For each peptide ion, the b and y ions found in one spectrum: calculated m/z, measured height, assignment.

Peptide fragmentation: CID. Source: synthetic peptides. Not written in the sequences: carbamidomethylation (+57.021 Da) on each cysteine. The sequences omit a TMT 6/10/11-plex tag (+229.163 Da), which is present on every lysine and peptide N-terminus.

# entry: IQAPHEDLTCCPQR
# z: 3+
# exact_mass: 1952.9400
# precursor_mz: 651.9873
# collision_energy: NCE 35
Mass       Intensity  assignment
--------------------------------
343.254    30         b1
388.734    220        b5²⁺
400.230    90         y3
453.256    170        b6²⁺
471.313    200        b2
510.769    1000       b7²⁺
525.229    10         y8²⁺
542.350    390        b3
560.261    170        y4
567.311    240        b8²⁺
617.835    90         b9²⁺
639.403    50         b4
658.280    20         y10²⁺
697.850    50         b10²⁺
706.806    60         y11²⁺
720.292    250        y5
776.462    80         b5
777.866    70         b11²⁺
806.354    20         y13²⁺
821.339    380        y6
826.392    10         b12²⁺
890.421    80         b13²⁺
905.504    20         b6
934.423    170        y7
1020.531   10         b7
1049.450   200        y8
1178.493   130        y9
1315.552   10         y10

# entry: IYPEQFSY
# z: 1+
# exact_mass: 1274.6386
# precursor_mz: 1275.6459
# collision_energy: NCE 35
Mass       Intensity  assignment
--------------------------------
506.318    1000       b2
544.240    30         y4
603.370    40         b3
732.413    550        b4
770.336    380        y6
860.472    840        b5
933.399    880        y7
1007.540   930        b6
1094.572   740        b7

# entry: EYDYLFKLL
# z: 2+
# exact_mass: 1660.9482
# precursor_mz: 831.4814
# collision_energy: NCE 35
Mass       Intensity  assignment
--------------------------------
359.213    120        b1
522.276    90         b2
602.444    170        y3
637.303    1000       b3
709.392    810        b7²⁺
749.512    230        y4
765.934    850        b8²⁺
800.366    180        b4
862.596    120        y5
913.450    200        b5
1025.660   770        y6
1060.519   130        b6
1140.687   100        y7
1303.750   150        y8